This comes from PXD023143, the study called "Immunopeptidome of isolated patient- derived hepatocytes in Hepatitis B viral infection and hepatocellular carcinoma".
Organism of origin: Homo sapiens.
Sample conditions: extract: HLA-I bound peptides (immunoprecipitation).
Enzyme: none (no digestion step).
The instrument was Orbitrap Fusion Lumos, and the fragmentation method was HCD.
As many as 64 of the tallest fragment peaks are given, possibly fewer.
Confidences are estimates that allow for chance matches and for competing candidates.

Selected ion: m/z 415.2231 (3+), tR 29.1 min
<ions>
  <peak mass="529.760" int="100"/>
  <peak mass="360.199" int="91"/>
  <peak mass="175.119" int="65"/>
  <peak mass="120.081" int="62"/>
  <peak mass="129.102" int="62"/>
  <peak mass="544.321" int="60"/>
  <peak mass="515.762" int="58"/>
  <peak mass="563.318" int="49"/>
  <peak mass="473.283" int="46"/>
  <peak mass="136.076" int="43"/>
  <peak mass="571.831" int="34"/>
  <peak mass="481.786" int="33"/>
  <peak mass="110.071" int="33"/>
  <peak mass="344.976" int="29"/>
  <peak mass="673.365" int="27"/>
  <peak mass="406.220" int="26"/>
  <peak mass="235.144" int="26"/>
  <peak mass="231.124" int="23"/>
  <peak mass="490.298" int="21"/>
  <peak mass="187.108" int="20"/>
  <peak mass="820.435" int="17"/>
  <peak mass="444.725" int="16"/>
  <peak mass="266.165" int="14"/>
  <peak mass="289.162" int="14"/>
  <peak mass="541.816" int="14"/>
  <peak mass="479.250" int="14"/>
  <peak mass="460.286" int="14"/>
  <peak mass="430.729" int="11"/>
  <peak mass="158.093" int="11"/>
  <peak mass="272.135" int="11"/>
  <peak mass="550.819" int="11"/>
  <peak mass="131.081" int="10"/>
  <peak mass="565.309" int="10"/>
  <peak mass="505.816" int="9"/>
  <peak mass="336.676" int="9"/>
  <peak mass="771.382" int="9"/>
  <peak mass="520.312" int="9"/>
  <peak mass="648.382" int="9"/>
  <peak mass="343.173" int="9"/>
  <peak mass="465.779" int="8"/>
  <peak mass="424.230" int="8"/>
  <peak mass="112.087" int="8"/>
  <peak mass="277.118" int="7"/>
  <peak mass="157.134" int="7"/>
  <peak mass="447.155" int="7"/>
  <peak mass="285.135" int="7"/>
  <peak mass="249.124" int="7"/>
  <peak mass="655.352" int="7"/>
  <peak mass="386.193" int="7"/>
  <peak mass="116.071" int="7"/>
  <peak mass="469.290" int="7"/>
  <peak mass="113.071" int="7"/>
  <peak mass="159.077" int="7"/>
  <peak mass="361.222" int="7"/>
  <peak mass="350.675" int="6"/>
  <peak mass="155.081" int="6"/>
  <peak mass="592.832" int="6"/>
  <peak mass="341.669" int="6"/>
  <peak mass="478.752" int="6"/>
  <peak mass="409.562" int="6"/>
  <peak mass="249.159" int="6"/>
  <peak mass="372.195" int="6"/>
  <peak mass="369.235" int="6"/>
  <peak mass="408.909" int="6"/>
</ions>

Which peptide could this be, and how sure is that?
{"GTKHFEALANR": 0.99}

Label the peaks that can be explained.
y1: 175.12
y2: 289.16
y3: 360.20
y4: 473.28
y5: 544.32
y6: 673.37
y7: 820.44
y8++: 479.25
b2: 159.08
b4: 424.23
b6++: 350.68
b7: 771.38
b7++: 386.19
y1-NH3: 158.09
y2-NH3: 272.14
y3-NH3: 343.17
y6-H2O: 655.35
b4-H2O: 406.22
b6-H2O++: 341.67
a2: 131.08
int FE-CO: 249.12
int FE: 277.12
int HF: 285.14
imm H: 110.07
imm R-NH3: 112.09
imm F: 120.08